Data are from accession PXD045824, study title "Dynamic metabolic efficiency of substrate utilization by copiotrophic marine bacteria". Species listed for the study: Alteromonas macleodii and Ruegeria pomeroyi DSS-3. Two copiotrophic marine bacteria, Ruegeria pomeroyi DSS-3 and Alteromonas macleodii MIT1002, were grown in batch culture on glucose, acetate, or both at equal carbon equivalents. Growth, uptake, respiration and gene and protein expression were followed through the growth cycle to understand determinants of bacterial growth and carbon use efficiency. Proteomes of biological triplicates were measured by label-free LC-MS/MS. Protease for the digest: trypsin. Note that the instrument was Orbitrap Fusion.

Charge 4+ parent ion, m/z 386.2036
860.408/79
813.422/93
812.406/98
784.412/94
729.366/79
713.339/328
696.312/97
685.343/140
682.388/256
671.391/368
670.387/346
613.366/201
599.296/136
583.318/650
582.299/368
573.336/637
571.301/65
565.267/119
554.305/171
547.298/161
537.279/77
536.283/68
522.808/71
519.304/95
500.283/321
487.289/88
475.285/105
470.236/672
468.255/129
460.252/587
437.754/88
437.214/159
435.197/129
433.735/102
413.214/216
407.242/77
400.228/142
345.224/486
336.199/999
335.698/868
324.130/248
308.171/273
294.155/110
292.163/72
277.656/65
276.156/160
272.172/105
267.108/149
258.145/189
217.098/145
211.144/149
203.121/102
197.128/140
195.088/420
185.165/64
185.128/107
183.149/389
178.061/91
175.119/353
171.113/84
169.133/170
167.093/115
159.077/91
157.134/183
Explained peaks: 276.16 y2 +EK | 413.21 y3 +H | 470.24 y4 +G | 583.32 y5 +I | 292.16 y5++ | 682.39 y6 +V | 813.42 y7 +M | 729.37 b6 | 860.41 b7 +M | 258.15 y2-H2O
Putative IDs:
- FNDRPVMVIGHEK | 0.99
Mods: none
Formula: C68H108N20O19S
Calculated monoisotopic mass: 1540.7820 Da
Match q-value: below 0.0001
Organism: Ruegeria pomeroyi
Observed mass: 1540.785 Da
Probably mixed in: VPLDGLR (2+), giving 175.12 y1 | 197.13 b2 | 345.22 y3 | 460.25 y4 | 573.34 y5 | 670.39 y6